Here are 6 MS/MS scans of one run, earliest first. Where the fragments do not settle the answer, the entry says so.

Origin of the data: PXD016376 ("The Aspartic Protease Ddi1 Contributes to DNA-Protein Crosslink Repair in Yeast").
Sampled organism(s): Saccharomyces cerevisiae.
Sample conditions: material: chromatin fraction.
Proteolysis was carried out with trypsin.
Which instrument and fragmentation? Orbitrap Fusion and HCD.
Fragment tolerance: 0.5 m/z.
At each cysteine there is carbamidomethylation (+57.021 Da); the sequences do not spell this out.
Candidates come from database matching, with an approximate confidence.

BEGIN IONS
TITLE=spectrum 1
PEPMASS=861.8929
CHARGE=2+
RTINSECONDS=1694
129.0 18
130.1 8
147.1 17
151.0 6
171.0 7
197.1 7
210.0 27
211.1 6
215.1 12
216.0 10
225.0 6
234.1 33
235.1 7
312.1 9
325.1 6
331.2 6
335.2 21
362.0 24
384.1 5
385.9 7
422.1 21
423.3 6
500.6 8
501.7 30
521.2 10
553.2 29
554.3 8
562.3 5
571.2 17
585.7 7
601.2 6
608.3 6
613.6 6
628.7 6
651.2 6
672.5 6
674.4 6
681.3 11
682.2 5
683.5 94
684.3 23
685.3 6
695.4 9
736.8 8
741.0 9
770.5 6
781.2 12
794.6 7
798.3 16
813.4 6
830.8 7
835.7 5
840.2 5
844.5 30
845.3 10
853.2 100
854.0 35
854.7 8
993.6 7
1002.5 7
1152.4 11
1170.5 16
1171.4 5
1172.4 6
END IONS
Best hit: EIDGRPINCDMSTSK
Confidence in the match: firm, 99%
Theoretical neutral mass: 1721.7713 Da | Intensity explained: 47% | Cleavages seen: 8 of 14 | From protein: Nuclear localization sequence-binding protein (NSR1, P27476) | Protein's organism: Saccharomyces cerevisiae
Assignments:
853.2 → prec-H2O^2
683.5 → y_12^2
234.1 → y_2
553.2 → y_5 or b_5-H2O
422.1 → y_4
335.2 → y_3
129.0 → y_1-H2O
571.2 → b_5
147.1 → y_1
1170.5 → b_10
215.1 → a_2
1152.4 → y_10
741.0 → y_13^2
225.0 → b_2-H2O
423.3 → y_4 13C
1171.4 → b_10 13C

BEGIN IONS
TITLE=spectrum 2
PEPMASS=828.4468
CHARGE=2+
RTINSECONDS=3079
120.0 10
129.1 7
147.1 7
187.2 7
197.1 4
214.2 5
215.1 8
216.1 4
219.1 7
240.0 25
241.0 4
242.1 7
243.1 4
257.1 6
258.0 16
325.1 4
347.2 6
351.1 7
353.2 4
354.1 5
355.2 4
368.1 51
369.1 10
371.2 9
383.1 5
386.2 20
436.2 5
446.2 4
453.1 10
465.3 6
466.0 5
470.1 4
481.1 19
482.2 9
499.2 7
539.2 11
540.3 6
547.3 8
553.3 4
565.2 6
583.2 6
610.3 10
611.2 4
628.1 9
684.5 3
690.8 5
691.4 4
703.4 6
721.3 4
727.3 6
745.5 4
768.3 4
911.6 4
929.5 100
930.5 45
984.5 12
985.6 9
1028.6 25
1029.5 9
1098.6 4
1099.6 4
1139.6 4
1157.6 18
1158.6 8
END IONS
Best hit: EQQIEVPEGVTVSIK
Confidence in the match: firm, 99%
Theoretical neutral mass: 1654.8778 Da | Intensity explained: 65% | Cleavages seen: 10 of 14 | From protein: Large ribosomal subunit protein uL6A (RPL9A, P05738) | Protein's organism: Saccharomyces cerevisiae
Assignments:
929.5 → y_9
368.1 → b_3-H2O
930.5 → y_9 13C
240.0 → b_2-H2O
1028.6 → y_10
386.2 → b_3
481.1 → b_4-H2O
1157.6 → y_11
258.0 → b_2
610.3 → b_5-H2O
628.1 → b_5
1029.5 → y_10 13C
1158.6 → y_11 13C
547.3 → y_5
499.2 → b_4
242.1 → y_2-H2O
129.1 → y_1-H2O
147.1 → y_1
465.3 → y_9^2
347.2 → y_3
703.4 → y_7
727.3 → b_6
446.2 → y_4
911.6 → y_9-H2O
1139.6 → y_11-H2O

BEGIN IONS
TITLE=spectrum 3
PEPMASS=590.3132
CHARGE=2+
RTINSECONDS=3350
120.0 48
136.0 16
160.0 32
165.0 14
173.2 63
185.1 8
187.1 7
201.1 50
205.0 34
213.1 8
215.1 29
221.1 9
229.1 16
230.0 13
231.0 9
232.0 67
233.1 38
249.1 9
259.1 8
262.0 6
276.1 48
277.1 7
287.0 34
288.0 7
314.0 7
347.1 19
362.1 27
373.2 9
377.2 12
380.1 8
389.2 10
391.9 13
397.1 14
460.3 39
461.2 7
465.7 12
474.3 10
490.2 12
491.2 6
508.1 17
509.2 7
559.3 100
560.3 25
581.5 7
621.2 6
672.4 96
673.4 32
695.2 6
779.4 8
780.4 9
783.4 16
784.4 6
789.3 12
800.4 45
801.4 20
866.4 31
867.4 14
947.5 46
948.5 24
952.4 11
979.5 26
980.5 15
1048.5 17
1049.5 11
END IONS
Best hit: SLLECVVFGR
Confidence in the match: speculative, 25%
Assignments:
232.0 → y_2
173.2 → a_2
201.1 → b_2
120.0 → immonium F
460.3 → y_4-H2O
866.4 → y_7
215.1 → y_2-NH3
979.5 → y_8
948.5 → b_8
801.4 → b_7
783.4 → b_7-H2O
980.5 → y_8 13C
867.4 → y_7 13C
490.2 → y_8^2
581.5 → prec-H2O^2

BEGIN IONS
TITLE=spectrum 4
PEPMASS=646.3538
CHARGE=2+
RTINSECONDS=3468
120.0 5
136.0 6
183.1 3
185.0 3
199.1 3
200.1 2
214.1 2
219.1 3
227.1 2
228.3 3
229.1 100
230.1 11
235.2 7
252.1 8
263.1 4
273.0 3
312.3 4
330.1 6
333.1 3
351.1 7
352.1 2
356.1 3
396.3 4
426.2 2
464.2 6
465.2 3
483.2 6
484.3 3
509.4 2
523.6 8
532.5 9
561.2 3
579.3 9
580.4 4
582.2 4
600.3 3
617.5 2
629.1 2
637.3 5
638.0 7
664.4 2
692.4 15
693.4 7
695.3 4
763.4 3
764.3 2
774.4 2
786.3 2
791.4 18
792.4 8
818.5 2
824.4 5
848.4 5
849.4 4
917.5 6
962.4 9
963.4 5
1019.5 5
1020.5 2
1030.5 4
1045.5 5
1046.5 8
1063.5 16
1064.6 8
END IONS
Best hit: HNVIDLVGNTPL
Confidence in the match: firm, 99%
Theoretical neutral mass: 1290.6932 Da | Intensity explained: 72% | Cleavages seen: 9 of 11 | From protein: Cystathionine beta-synthase (CYS4, P32582) | Protein's organism: Saccharomyces cerevisiae
Assignments:
229.1 → y_2
791.4 → b_7
1063.5 → b_10
692.4 → b_6
532.5 → b_10^2
579.3 → b_5
962.4 → b_9
252.1 → b_2
792.4 → b_7 13C
1064.6 → b_10 13C
1046.5 → b_10-NH3
693.4 → b_6 13C
351.1 → b_3
235.2 → b_2-NH3
330.1 → y_3
483.2 → y_5-H2O
464.2 → b_4
848.4 → b_8
1045.5 → b_10-H2O
963.4 → b_9 13C
695.3 → y_7-H2O
849.4 → b_8 13C
312.3 → y_3-H2O
580.4 → b_5 13C
582.2 → y_6-H2O
763.4 → a_7
333.1 → b_3-H2O
561.2 → b_5-H2O
600.3 → y_6
426.2 → y_4-H2O
352.1 → b_3 13C
664.4 → a_6
774.4 → b_7-NH3

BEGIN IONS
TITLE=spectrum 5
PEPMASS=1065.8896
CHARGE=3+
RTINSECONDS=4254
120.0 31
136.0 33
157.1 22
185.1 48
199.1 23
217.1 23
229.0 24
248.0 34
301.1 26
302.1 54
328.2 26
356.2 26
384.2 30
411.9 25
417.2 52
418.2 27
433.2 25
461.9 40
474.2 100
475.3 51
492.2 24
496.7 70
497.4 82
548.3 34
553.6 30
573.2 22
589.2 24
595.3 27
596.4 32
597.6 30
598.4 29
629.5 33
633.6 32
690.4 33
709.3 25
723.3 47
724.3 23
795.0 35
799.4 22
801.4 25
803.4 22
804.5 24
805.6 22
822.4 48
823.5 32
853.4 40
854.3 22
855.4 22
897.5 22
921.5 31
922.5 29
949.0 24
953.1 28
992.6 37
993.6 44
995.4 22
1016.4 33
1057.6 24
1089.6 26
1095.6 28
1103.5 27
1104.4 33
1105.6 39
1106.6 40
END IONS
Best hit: RNIPIEVVALIN[+0.9840]DTTGTLVASYYTDPETK as its M+1 isotope
Confidence in the match: tentative, 55%
Alternatives: RNIPIEVVALINDTTGTLVASYYTDPETK as its M+2 isotope - speculative, 20%; RN[+0.9840]IPIEVVALINDTTGTLVASYYTDPETK as its M+1 isotope - speculative, 10%
From protein: Hexokinase-2 (HXK2, P04807) | Protein's organism: Saccharomyces cerevisiae
Assignments, assuming the first:
474.2 → y_4
496.7 → b_9^2
822.4 → b_7
723.3 → b_6
853.4 → y_7
1105.6 → b_10
992.6 → b_9
248.0 → y_2
1016.4 → y_8
690.4 → y_6
136.0 → immonium Y
921.5 → b_8
553.6 → b_10^2
384.2 → b_3
1103.5 → y_9
356.2 → a_3
411.9 → b_7^2
589.2 → y_5
804.5 → b_7-H2O
724.3 → b_6 13C

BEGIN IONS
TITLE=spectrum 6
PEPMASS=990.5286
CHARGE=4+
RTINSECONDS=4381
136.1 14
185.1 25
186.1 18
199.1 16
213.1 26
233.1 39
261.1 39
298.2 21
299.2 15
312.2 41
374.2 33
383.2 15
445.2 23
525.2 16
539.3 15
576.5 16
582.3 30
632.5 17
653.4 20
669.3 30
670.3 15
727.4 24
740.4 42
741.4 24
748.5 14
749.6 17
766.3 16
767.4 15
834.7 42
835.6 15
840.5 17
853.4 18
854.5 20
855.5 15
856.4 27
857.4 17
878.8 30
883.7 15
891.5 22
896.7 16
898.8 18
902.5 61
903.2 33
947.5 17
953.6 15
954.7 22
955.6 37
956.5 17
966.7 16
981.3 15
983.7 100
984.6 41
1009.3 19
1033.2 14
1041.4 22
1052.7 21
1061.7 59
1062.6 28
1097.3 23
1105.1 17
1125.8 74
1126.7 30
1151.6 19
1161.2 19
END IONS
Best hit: VLVVGAGGLGCPALPYLAGAGVGQIGIVDNDVVETSNLHR as its M+1 isotope
Confidence in the match: good, 90%
Theoretical neutral mass: 3957.0782 Da | Intensity explained: 42% | Cleavages seen: 14 of 39 | From protein: Adenylyltransferase and sulfurtransferase UBA4 (UBA4, P38820) | Protein's organism: Saccharomyces cerevisiae
Assignments:
983.7 → y_18^2 or b_11
1125.8 → y_22^2
1061.7 → y_20^2
834.7 → y_15^2
312.2 → y_2 or b_3
955.6 → y_8
856.4 → y_7
213.1 → b_2
185.1 → a_2
727.4 → y_6
1097.3 → y_21^2
653.4 → b_8
1151.6 → b_13
1161.2 → y_23^2
947.5 → b_21^2
956.5 → y_8 13C
857.4 → y_7 13C
749.6 → y_13^2
766.3 → b_9
539.3 → y_4 or b_6
748.5 → b_9-H2O
136.1 → immonium Y
1033.2 → y_19^2